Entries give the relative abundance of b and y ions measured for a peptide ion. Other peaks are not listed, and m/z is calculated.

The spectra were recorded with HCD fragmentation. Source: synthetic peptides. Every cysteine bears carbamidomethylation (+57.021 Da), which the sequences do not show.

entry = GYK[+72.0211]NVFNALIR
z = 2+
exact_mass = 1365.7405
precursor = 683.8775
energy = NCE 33
mass;I;assignment
175.119;18;y1
221.092;8;b2
288.203;9;y2
401.287;8;y3
421.208;28;b3
472.324;10;y4
535.251;3;b4
573.835;2;y9 2+
586.367;22;y5
634.320;5;b5
733.436;87;y6
832.504;35;y7
946.547;100;y8
1146.663;24;y9

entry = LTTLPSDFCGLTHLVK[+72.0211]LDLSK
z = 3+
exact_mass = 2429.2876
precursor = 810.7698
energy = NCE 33
mass;I;assignment
147.113;41;y1
215.139;98;b2
234.145;87;y2
316.187;68;b3
347.229;100;y3
429.271;13;b4
462.256;85;y4
562.837;11;y9 2+
575.340;59;y5
613.356;4;b6
613.361;4;y10 2+
698.414;10;y12 2+
775.456;99;y6
874.524;78;y7
985.027;5;b17 2+
987.608;62;y8
1124.667;79;y9
1225.715;86;y10
1338.799;17;y11
1395.821;60;y12

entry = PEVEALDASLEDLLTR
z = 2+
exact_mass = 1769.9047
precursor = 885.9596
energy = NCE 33
mass;I;assignment
175.119;64;y1
227.103;100;b2
276.167;11;y2
326.171;77;b3
455.214;34;b4
502.335;27;y4
526.251;32;b5
617.362;18;y5
746.404;19;y6
754.362;14;b7
859.488;12;y7
946.520;46;y8
1017.557;65;y9
1132.584;99;y10
1245.668;65;y11
1316.706;60;y12
1445.748;51;y13
1544.817;36;y14

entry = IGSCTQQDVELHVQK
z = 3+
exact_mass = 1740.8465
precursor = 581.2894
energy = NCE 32
mass;I;assignment
147.113;74;y1
171.113;100;b2
256.153;12;y4 2+
258.145;65;b3
275.171;58;y2
312.695;12;y5 2+
374.240;54;y3
377.216;8;y6 2+
418.175;16;b4
426.751;14;y7 2+
484.264;7;y8 2+
511.299;88;y4
519.223;9;b5
548.293;10;y9 2+
612.323;13;y10 2+
624.383;62;y5
647.282;12;b6
662.846;32;y11 2+
684.814;3;b12 2+
734.348;13;b13 2+
742.862;21;y12 2+
753.425;91;y6
775.340;5;b7
786.378;15;y13 2+
798.378;9;b14 2+
814.888;62;y14 2+
852.494;44;y7
890.367;24;b8
967.521;69;y8
989.436;3;b9
1095.579;35;y9
1118.478;5;b10
1223.638;14;y10
1231.562;1;b11
1324.686;13;y11
1368.621;1;b12
1467.690;1;b13

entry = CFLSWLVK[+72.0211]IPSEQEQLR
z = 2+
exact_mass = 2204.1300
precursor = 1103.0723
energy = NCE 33
mass;I;assignment
175.119;6;y1
288.203;3;y2
416.262;4;y3
545.304;1;y4
673.363;8;y5
802.405;2;y6
830.924;2;b13 2+
889.437;3;y7
986.490;100;y8
1016.016;43;b16 2+
1099.574;31;y9
1299.690;41;y10
1398.759;30;y11
1511.843;16;y12
1697.922;6;y13
1784.954;4;y14

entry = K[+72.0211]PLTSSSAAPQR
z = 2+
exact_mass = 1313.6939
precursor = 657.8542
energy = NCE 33
mass;I;assignment
175.119;7;y1
298.176;23;b2
303.178;1;y2
400.230;19;y3
402.204;1;y8 2+
411.260;57;b3
471.267;10;y4
509.270;1;y10 2+
512.308;8;b4
542.305;9;y5
557.796;26;y11 2+
599.340;2;b5
629.337;17;y6
686.372;1;b6
716.369;26;y7
773.404;1;b7
803.401;65;y8
844.441;2;b8
904.448;100;y9
915.478;2;b9
1017.532;61;y10
1114.585;58;y11

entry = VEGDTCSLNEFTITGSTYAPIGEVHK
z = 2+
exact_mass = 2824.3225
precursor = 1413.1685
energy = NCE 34
mass;I;assignment
284.172;15;y2
502.214;20;b5
569.304;26;y5
779.441;100;y7
850.478;30;y8
1359.690;38;y13
1720.891;17;y16

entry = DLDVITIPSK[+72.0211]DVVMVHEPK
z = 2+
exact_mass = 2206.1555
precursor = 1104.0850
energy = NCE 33
mass;I;assignment
147.113;11;y1
229.118;21;b2
244.166;10;y2
344.145;69;b3
443.214;44;b4
510.267;13;y4
609.336;8;y5
657.345;9;b6
719.374;7;y12 2+
740.376;9;y6
990.030;76;y17 2+
1053.540;6;y9
1340.688;5;y11
1437.741;100;y12
1651.872;17;y14

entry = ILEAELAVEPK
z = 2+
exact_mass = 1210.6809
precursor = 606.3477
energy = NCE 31
mass;I;assignment
147.113;31;y1
227.175;82;b2
244.166;76;y2
356.218;18;b3
373.208;15;y3
393.224;1;y7 2+
427.255;6;b4
428.742;1;y8 2+
472.277;19;y4
543.314;29;y5
556.298;10;b5
656.398;30;y6
740.419;1;b7
785.440;22;y7
856.477;46;y8
968.530;11;b9
985.520;100;y9
1065.583;1;b10
1098.604;29;y10

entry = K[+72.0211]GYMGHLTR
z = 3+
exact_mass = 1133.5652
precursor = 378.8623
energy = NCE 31
mass;I;assignment
175.119;38;y1
211.108;1;b3 2+
258.145;62;b2
263.658;47;y4 2+
276.167;66;y2
292.169;33;y5 2+
305.139;4;b5 2+
357.689;68;y6 2+
373.668;10;b6 2+
389.251;80;y3
421.208;21;b3
430.210;3;b7 2+
439.221;54;y7 2+
467.732;100;y8 2+
480.734;1;b8 2+
526.310;28;y4
552.249;2;b4
583.331;95;y5
609.270;9;b5
714.372;51;y6
746.329;3;b6
960.461;1;b8

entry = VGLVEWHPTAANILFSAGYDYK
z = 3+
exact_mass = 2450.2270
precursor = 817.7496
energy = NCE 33
mass;I;assignment
147.113;63;y1
157.097;39;b2
270.181;48;b3
310.176;56;y2
425.203;24;y3
588.266;13;y4
638.328;24;b12 2+
645.288;35;y5
694.870;19;b13 2+
803.357;87;y7
821.430;29;b7
950.425;100;y8
1063.510;52;y9
1176.587;20;y21 2+
1176.594;20;y10
1275.648;83;b12
1388.732;17;b13

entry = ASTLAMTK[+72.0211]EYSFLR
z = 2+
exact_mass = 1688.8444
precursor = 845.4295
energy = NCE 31
mass;I;assignment
159.076;9;b2
175.119;52;y1
260.124;38;b3
288.203;13;y2
373.208;21;b4
435.271;23;y3
444.245;19;b5
507.766;1;y7 2+
522.303;33;y4
558.290;9;y8 2+
575.286;1;b6
623.810;2;y9 2+
659.329;6;y10 2+
685.367;41;y5
715.871;3;y11 2+
814.409;44;y6
876.450;3;b8
1014.525;43;y7
1115.573;91;y8
1246.614;100;y9
1255.588;2;b11
1317.651;83;y10
1430.735;12;y11
1515.740;1;b13
1531.782;1;y12

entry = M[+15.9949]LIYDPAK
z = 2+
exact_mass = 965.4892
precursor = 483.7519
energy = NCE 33
mass;I;assignment
147.113;31;y1
218.150;16;y2
261.127;17;b2
315.203;100;y3
374.211;20;b3
430.230;10;y4
537.274;1;b4
593.293;29;y5
652.301;3;b5
706.377;51;y6
819.461;8;y7